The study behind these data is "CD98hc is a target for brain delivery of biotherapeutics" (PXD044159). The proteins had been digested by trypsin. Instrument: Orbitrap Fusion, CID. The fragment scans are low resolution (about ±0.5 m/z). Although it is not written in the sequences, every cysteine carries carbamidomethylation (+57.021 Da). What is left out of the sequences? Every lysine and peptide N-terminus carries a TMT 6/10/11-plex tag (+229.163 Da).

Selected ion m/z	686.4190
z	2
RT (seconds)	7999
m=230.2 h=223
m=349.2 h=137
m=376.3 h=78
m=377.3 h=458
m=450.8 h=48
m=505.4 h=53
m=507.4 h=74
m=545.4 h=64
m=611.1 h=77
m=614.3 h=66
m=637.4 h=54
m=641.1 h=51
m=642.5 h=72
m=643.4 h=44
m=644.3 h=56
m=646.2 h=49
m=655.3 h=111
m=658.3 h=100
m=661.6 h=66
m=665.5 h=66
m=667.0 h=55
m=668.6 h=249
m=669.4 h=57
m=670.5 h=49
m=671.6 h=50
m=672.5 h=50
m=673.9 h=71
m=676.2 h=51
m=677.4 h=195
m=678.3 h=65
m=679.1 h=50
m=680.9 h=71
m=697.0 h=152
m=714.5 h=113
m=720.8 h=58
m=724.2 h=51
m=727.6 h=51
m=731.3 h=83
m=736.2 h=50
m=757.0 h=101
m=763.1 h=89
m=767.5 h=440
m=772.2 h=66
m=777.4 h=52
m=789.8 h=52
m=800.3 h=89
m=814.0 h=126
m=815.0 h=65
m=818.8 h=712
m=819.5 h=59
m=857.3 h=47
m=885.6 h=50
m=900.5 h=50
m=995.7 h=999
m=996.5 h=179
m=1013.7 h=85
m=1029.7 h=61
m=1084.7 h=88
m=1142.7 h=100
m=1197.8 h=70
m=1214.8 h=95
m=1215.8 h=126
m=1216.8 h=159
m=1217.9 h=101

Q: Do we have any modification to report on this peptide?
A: None.

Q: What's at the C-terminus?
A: R, that is, arginine.

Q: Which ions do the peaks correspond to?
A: 714.5: y6 | 995.7: y9 +PAI | 377.3: b1 +F | 545.4: b3 +PA | 900.5: b6 +IQN | 1013.7: b7 +L | 1084.7: b8 +A | 1197.8: b9 +L | 349.2: a1 | 677.4: precursor-H2O^2 | 996.5: y9+i

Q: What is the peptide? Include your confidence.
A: FPAIQNLALR, 99%

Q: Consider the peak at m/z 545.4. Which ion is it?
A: The ion b3 gives the peak at m/z 545.4; it corresponds to the first 3 residues (FPA), charge 1+.